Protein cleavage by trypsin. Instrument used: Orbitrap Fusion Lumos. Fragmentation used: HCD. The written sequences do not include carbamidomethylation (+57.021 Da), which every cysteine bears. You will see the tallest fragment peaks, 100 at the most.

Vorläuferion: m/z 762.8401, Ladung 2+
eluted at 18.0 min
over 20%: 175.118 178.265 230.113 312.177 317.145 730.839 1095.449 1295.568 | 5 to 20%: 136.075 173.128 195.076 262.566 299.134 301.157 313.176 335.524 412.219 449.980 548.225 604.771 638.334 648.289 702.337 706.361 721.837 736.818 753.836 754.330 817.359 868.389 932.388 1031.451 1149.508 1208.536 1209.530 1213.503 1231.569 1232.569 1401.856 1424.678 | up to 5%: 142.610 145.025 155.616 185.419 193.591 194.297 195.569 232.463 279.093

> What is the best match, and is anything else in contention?
TQSIYDDM[+15.9949]KN[+0.9840]HR (0.99)

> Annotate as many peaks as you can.
175.118 (y1); 312.177 (y2); 702.337 (y5); 817.359 (y6); 932.388 (y7); 1095.449 (y8); 548.225 (y8^2+); 1208.536 (y9); 604.771 (y9^2+); 1295.568 (y10); 648.289 (y10^2+); 230.113 (b2); 317.145 (b3); 1213.503 (b10); 638.334 (y5-64); 868.389 (y7-64); 1031.451 (y8-64); 1231.569 (y10-64); 299.134 (b3-18); 412.219 (b4-18); 1149.508 (b10-64); 730.839 (p-64^2+); 753.836 (p-18^2+); 754.330 (p-17^2+); 136.075 (imm. Y); 1209.530 (y9 iso1); 1232.569 (y10-64 iso1)

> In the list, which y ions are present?
y1, y2, y5, y6, y7, y8, y9 and y10.